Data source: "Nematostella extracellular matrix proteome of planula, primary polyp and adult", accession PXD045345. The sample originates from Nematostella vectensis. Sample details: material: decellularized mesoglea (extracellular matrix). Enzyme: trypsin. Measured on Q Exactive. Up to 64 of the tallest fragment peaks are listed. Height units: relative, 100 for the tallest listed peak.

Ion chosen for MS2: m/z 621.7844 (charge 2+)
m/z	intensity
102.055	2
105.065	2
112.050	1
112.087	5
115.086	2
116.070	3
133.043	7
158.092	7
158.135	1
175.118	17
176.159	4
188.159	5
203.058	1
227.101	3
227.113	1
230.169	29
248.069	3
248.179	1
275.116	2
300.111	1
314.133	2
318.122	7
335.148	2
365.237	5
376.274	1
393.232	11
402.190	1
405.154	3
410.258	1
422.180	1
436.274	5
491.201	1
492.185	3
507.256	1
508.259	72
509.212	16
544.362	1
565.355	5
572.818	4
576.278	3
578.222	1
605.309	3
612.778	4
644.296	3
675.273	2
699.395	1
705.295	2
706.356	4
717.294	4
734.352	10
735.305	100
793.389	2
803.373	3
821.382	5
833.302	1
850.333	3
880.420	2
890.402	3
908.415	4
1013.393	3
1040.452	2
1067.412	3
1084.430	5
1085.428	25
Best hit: [+229.1629]-YDPESSC[+57.0215]R
Probability: 99%
Mods: a TMT 6/10/11-plex tag on the N-terminus and carbamidomethylation on C7 | Calculated mass: 1241.5549 Da | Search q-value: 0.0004 | Protein: peptidylglycine monooxygenase (NEMVEDRAFT_v1g230646, A7SPI1) | Location: 279-286 | Observed mass: 1241.554 Da | Order not fixed by the main ion series: none
Marked peaks:
102.055	2	immonium E
105.065	2	n/a
112.050	1	n/a
112.087	5	immonium R-17
115.086	2	n/a
116.070	3	n/a
133.043	7	immonium C(cam)
158.092	7	y1-17
158.135	1	n/a
175.118	17	y1
176.159	4	n/a
188.159	5	n/a
203.058	1	n/a
227.101	3	int PE
227.113	1	n/a
230.169	29	intact tag
248.069	3	int SC[+57.0215]
248.179	1	n/a
275.116	2	n/a
300.111	1	n/a
314.133	2	int PES
318.122	7	y2-17
335.148	2	y2
365.237	5	a1
376.274	1	n/a
393.232	11	b1
402.190	1	n/a
405.154	3	y3-17
410.258	1	n/a
422.180	1	y3
436.274	5	n/a
491.201	1	y4-18
492.185	3	y4-17
507.256	1	n/a
508.259	72	b2
509.212	16	y4
544.362	1	n/a
565.355	5	n/a
572.818	4	n/a
576.278	3	n/a
578.222	1	n/a
605.309	3	b3
612.778	4	prec-18^2
644.296	3	n/a
675.273	2	n/a
699.395	1	n/a
705.295	2	n/a
706.356	4	a4
717.294	4	y6-18
734.352	10	b4
735.305	100	y6
793.389	2	a5
803.373	3	b5-18
821.382	5	b5
833.302	1	y7-17
850.333	3	y7
880.420	2	a6
890.402	3	b6-18
908.415	4	b6
1013.393	3	n/a
1040.452	2	n/a
1067.412	3	n/a
1084.430	5	n/a
1085.428	25	n/a